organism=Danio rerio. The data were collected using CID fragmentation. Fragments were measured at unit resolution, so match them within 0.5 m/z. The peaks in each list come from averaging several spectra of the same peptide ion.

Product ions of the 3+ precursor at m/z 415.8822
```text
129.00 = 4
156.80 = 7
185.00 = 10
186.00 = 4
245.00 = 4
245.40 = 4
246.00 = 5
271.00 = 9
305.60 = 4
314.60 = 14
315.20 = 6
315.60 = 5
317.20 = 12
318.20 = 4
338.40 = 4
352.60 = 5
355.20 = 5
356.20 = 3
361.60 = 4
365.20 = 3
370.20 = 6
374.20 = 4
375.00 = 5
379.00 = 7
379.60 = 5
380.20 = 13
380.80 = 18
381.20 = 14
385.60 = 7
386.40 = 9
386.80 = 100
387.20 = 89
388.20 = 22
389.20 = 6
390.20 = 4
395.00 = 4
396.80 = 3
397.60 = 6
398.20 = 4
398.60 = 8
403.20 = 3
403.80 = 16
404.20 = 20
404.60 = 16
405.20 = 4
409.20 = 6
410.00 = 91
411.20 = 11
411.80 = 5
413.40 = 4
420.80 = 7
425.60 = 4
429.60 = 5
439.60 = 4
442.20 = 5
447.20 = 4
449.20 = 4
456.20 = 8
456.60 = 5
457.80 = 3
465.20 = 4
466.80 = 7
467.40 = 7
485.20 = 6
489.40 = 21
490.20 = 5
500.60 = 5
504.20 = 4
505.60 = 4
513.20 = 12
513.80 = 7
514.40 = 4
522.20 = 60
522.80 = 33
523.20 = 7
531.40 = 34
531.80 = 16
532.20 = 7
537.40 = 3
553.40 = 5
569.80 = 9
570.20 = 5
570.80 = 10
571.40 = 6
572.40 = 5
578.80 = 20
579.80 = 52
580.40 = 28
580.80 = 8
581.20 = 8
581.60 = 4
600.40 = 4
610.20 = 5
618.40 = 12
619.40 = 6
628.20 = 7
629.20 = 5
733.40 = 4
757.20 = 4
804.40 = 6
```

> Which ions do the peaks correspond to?
317.20 -> y3, 489.40 -> y5, 618.40 -> y6, 733.40 -> y7, 804.40 -> y8, 531.40 -> y10^2+, 579.80 -> y11^2+, 386.80 -> y11^3+, 185.00 -> b2, 442.20 -> b4, 513.20 -> b5, 628.20 -> b6, 314.60 -> b6^2+, 570.80 -> y11-H2O^2+, 410.00 -> precursor-H2O^3+, 490.20 -> y5 M+1, 619.40 -> y6 M+1

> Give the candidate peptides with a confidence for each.
SPEKADETAAVK
Certainty: near certain
Could also be: none close

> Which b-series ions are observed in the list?
b2, b4, b5 and b6.

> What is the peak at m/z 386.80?
m/z 386.80: y11^3+, the last 11 residues (PEKADETAAVK), charge 3+.

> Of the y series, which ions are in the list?
y3, y5, y6, y7, y8, y10 and y11.

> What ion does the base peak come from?
The identity of the m/z 386.80 peak is y11^3+: the last 11 residues (PEKADETAAVK), charge 3+.